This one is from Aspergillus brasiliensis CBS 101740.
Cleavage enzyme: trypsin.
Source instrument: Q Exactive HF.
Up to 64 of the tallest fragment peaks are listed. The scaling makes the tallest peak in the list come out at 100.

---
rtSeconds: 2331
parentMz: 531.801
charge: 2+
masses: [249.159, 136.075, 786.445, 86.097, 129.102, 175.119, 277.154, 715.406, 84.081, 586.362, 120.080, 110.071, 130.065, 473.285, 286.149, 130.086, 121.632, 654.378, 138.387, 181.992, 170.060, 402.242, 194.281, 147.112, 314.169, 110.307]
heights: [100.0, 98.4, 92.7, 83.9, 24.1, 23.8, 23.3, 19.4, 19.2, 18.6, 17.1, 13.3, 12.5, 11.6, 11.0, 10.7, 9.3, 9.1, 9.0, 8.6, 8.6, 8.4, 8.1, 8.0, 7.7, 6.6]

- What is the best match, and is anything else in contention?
  YIAELAVQR
How sure: almost certain

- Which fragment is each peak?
  175.12 y(1)+, 402.24 y(3)+, 473.29 y(4)+, 586.36 y(5)+, 715.41 y(6)+, 786.45 y(7)+, 277.15 b(2)+, 286.15 y(2)-NH3+, 249.16 a(2)+, 314.17 IAE internal, 86.10 immonium L/I, 136.08 immonium Y

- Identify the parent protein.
  3'(2'),5'-bisphosphate nucleotidase (ASPBRDRAFT_50824, A0A1L9V278), residues 73 to 81.

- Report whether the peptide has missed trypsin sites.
  None.

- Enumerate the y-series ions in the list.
  y1, y3, y4, y5, y6 and y7.

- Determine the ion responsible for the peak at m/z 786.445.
  The annotation at m/z 786.445 is y(7)+, which stands for the last 7 residues (AELAVQR), charge 1+.